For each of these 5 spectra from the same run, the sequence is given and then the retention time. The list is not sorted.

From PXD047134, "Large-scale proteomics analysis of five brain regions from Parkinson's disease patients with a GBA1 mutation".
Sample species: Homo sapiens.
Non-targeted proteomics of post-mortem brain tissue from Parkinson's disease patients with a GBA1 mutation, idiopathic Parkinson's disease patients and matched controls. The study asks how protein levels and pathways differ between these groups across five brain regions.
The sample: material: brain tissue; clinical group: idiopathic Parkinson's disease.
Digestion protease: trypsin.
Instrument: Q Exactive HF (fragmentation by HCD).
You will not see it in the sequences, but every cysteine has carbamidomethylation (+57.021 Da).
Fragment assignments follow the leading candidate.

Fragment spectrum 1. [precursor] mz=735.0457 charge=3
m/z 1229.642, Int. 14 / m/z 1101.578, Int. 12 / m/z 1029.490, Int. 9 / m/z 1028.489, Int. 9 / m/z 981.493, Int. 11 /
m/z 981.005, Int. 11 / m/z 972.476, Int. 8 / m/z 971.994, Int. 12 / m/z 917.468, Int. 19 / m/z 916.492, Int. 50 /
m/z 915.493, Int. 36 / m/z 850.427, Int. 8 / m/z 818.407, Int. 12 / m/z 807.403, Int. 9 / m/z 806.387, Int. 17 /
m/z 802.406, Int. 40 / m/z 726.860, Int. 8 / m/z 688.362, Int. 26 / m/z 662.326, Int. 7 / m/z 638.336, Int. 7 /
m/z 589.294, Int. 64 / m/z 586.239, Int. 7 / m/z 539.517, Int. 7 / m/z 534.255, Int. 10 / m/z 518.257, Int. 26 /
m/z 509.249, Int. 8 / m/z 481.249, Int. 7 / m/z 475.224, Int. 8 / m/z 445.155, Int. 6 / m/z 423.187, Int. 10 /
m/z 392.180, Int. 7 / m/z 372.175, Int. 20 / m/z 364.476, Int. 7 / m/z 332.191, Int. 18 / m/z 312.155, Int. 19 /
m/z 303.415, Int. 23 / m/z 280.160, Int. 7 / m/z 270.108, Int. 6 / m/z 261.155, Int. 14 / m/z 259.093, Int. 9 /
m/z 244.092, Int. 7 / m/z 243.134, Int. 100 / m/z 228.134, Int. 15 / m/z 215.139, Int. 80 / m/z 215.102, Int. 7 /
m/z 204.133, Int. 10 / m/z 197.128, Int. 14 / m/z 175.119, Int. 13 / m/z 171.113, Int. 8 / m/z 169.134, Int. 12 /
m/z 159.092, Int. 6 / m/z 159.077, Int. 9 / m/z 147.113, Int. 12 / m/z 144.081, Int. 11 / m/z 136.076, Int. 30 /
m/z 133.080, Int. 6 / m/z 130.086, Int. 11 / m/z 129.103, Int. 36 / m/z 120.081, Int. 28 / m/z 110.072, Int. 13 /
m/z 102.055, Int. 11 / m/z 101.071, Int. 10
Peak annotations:
y1 +K	147.113
y2 +G	204.133
y3 +G	261.155
y4 +A	332.191
y6 +GE	518.257
y7 +A	589.294
y8 +V	688.362
y9 +N	802.406
y10 +L	915.493
y12 +SV	1101.578
y13 +Q	1229.642
y16++ +DYK	818.407
y18++ +PV	916.492
y19++ +E	981.005
b2 +LE	243.134
b3 +E	372.175
b18++	971.994
y1-H2O	129.103
y1-NH3	130.086
y19-NH3++	972.476
a2	215.139
internal PV-CO	169.134
internal VA	171.113
internal PV	197.128
internal VD	215.102
internal LN	228.134
internal EE	259.093
internal PVD	312.155
immonium Q	101.071
immonium E	102.055
immonium Y	136.076
Peptide matches:
- LEEPVDYKQSVLNVAGEAGGK [99%]
RT: 111.2 min

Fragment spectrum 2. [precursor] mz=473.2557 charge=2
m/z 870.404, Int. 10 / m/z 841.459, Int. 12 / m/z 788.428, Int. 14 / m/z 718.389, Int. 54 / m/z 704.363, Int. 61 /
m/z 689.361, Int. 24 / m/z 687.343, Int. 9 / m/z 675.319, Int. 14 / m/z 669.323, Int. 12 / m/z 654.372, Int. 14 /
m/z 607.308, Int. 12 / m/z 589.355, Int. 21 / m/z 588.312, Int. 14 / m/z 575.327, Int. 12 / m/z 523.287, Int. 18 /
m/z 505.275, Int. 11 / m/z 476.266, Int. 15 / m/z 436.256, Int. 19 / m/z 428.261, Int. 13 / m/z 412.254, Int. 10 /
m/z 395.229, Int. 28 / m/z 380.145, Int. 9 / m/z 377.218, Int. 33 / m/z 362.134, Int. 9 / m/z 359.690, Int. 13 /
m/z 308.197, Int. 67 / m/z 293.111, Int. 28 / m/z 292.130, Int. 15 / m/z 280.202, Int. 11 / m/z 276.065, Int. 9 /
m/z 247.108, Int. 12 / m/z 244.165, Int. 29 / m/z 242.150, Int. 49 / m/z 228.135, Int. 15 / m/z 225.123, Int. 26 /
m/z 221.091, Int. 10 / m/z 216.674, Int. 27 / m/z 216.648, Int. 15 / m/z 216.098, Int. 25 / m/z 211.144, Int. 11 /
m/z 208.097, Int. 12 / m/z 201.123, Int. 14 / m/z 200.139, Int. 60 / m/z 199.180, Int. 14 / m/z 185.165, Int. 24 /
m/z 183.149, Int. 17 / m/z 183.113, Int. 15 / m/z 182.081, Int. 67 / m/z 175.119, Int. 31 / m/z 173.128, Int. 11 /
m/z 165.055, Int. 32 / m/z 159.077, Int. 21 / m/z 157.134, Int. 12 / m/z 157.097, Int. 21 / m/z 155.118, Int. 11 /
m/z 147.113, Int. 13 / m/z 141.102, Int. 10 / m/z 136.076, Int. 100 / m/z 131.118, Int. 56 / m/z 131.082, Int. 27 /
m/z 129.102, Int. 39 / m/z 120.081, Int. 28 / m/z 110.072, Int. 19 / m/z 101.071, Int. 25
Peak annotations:
y1 +Y	182.081
y5	607.308
y6 +P	704.363
b2 +LQ	242.150
b4 +PP	436.256
y2-H2O	292.130
y2-NH3	293.111
y3-NH3	380.145
b2-NH3	225.123
internal PPL	308.197
internal PPLS	395.229
internal PPLSQ	523.287
immonium Q	101.071
immonium Y	136.076
Peptide matches:
- LQPPLSQY [98%]
RT: 99.2 min

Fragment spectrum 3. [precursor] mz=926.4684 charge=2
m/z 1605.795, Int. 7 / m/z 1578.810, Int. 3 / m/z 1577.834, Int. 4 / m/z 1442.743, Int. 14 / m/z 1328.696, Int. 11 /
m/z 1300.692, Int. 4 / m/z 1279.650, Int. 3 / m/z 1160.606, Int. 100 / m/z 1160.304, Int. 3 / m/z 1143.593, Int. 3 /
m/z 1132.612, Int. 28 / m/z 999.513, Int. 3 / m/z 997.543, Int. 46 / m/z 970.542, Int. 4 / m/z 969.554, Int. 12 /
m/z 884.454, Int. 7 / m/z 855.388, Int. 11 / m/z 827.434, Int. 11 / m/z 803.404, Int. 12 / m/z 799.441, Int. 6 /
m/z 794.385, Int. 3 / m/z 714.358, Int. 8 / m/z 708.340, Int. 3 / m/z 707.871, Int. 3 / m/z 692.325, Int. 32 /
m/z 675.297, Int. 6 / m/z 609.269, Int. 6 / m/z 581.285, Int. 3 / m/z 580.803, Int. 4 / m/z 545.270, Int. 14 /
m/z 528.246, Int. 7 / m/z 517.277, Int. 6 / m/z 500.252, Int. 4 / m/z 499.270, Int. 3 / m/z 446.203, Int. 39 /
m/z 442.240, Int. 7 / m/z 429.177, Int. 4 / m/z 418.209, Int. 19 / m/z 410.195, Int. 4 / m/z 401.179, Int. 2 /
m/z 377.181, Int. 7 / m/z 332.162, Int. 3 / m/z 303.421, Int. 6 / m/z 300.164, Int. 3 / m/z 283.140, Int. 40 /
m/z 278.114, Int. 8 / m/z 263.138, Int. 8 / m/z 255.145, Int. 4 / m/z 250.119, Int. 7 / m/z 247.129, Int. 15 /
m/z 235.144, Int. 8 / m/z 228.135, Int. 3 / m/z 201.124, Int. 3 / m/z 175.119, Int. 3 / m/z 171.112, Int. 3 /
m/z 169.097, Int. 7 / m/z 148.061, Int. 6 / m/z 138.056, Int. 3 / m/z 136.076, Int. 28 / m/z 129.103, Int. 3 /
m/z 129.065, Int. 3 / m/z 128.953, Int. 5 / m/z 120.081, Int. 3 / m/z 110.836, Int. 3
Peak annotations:
y1 +E	148.061
y2 +V	247.129
y3 +Y	410.195
y6 +PAN	692.325
y7 +Y	855.388
b4	442.240
b7 +SGQ	714.358
b8 +L	827.434
b9 +G	884.454
b10 +L	997.543
b10++	499.270
b11 +Y	1160.606
b11++	580.803
b13 +PA	1328.696
b14 +N	1442.743
b15 +Y	1605.795
b15++	803.404
y6-NH3	675.297
a8	799.441
a11	1132.612
a13	1300.692
internal PA	169.097
internal LG	171.112
internal YV-CO	235.144
internal NY-CO	250.119
internal YV	263.138
internal NY	278.114
internal PAN	283.140
internal YPA	332.162
internal NYV	377.181
internal YPAN	446.203
internal PANYV	545.270
immonium Y	136.076
Peptide matches:
- GRLDSGQLGLYPANYVE [99%]
RT: 127.7 min

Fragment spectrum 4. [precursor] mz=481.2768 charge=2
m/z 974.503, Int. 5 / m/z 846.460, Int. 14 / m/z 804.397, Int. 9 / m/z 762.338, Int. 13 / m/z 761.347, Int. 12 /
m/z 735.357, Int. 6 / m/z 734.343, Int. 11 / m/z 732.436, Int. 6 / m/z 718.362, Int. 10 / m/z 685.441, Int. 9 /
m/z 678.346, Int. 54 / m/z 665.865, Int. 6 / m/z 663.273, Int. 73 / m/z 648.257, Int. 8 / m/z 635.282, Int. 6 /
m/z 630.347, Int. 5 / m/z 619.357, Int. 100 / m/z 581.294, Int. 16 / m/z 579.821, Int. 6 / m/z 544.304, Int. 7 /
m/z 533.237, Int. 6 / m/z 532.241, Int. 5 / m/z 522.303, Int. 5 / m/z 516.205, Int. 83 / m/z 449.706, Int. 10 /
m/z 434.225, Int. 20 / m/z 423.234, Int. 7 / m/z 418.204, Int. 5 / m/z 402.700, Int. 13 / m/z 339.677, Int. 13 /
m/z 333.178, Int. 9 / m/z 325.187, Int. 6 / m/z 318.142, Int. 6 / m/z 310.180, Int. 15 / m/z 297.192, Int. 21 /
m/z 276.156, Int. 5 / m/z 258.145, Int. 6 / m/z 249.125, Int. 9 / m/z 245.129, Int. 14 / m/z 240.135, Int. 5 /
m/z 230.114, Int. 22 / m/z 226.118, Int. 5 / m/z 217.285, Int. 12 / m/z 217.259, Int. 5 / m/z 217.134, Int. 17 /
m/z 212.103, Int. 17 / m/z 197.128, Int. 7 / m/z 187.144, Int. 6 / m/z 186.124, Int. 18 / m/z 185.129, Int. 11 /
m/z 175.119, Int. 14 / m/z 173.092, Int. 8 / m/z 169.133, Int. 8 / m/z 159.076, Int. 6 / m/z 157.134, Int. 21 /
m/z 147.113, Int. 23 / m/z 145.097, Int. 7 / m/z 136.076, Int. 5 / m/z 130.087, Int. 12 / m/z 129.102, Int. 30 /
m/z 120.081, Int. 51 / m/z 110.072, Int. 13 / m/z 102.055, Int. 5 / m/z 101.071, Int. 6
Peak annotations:
y1 +R	175.119
y3 +TF	423.234
y4 +V	522.303
y5 +P	619.357
y5++	310.180
y6 +L	732.436
b3 +AGT	230.114
b3-H2O	212.103
b4-H2O	325.187
a2	101.071
immonium F	120.081
Peptide matches:
- AGTLPVTFR [99%]
RT: 94.0 min

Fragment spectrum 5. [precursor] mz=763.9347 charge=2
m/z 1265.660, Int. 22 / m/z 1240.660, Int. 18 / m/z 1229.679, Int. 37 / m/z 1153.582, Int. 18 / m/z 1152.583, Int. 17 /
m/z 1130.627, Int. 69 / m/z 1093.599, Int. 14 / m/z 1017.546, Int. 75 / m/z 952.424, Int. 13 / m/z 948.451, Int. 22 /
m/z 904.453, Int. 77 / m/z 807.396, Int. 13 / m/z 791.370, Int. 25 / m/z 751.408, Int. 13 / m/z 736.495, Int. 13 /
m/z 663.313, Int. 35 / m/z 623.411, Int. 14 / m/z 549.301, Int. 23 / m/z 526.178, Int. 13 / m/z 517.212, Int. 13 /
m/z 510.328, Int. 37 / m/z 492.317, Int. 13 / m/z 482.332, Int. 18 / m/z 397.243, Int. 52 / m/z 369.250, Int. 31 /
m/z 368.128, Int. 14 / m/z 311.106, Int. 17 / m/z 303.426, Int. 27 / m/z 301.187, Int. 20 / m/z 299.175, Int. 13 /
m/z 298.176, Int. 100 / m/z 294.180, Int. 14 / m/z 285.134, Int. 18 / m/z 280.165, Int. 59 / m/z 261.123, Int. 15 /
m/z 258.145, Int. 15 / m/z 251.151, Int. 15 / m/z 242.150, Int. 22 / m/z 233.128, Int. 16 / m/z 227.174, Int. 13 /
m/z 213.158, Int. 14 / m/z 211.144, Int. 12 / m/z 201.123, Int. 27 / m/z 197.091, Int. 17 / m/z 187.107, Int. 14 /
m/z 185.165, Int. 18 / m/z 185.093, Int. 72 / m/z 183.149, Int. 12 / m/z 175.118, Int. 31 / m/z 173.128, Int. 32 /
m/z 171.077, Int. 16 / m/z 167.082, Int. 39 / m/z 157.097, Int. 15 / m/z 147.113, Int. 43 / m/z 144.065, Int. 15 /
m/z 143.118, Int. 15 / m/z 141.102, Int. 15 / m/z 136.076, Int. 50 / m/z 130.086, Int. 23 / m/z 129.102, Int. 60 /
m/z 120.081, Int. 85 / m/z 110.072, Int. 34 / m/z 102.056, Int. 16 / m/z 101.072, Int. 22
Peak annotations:
y1 +K	147.113
y5	663.313
y6 +Q	791.370
y7 +L	904.453
y8 +L	1017.546
y9 +L	1130.627
y10 +V	1229.679
b2 +PS	185.093
b3 +I	298.176
b4 +V	397.243
b5 +L	510.328
b6 +L	623.411
b7 +L	736.495
y1-H2O	129.102
y1-NH3	130.086
y2-NH3	258.145
b2-H2O	167.082
b3-H2O	280.165
b5-H2O	492.317
a2	157.097
a4	369.250
a5	482.332
internal SI-CO	173.128
internal IV-CO	185.165
internal SI	201.123
internal IV	213.158
internal LL	227.174
internal LQ	242.150
immonium Q	101.072
Peptide matches:
- PSIVLLLQCDIQK [99%]
RT: 156.8 min